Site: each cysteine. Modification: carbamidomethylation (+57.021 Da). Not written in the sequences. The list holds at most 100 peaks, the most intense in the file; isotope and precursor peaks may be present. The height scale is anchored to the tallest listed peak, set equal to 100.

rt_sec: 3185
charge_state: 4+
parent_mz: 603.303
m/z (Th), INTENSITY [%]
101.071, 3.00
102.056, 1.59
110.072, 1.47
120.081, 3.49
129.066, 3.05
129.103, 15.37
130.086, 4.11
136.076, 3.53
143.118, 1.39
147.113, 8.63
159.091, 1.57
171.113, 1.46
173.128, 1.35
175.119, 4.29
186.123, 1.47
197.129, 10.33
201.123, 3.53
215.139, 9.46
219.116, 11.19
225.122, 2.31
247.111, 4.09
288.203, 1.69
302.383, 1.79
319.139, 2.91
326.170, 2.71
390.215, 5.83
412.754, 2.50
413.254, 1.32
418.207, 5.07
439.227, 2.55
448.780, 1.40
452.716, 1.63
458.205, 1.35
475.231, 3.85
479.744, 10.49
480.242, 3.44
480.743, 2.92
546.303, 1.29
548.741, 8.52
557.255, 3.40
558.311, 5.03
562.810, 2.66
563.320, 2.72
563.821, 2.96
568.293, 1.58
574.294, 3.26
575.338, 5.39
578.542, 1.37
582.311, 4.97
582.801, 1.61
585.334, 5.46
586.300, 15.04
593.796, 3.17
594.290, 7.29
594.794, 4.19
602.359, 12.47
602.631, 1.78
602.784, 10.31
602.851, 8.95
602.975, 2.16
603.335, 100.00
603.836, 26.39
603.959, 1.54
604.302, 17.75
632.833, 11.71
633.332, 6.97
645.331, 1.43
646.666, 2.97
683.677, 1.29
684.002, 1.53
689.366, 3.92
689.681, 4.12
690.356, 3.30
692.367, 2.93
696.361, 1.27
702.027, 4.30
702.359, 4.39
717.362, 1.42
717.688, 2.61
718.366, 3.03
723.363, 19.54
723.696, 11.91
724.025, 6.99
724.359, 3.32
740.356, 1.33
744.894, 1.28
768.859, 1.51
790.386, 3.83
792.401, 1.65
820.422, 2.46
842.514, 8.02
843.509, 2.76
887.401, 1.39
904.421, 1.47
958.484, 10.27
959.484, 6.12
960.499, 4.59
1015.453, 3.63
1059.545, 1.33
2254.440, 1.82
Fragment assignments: y1 (147.113); y6 (692.367); y7 (820.422); y10^2 (582.311); y11^2 (632.833); y16^3 (646.666); y17^3 (689.681); y18^3 (723.363); y1-H2O (129.103); y1-NH3 (130.086); y5-NH3 (574.294); y9-NH3 (1059.545); y13-NH3^2 (744.894); b2-H2O (225.122); b3-H2O (326.170); b6-H2O (740.356); b7-H2O (887.401); b8-H2O (1015.453); a1 (102.056); a2 (215.139); imm Q (101.071); y11^2 iso1 (633.332); y18^3 iso1 (723.696); y18^3 iso2 (724.025); y18^3 iso3 (724.359)
Assignment: EITEREM[+15.9949]QLTSQKQTMEALK
Match confidence: 99%
Modifications: oxidation on M7 | Chemical formula: C99H172N28O37S2 | Explained intensity: 24% | Species: Homo sapiens | Neutral mass: 2409.183 Da | Residues whose order the peaks leave open: E1-I2, R5-L9, S11-K13, T15-L19

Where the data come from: organism=Homo sapiens. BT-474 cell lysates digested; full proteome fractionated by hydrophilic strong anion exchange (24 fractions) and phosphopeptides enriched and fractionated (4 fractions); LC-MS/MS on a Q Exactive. Conditions of this sample: material: cultured breast cancer cells; fraction: 01. Protein cleavage by trypsin. Which fragmentation method? HCD.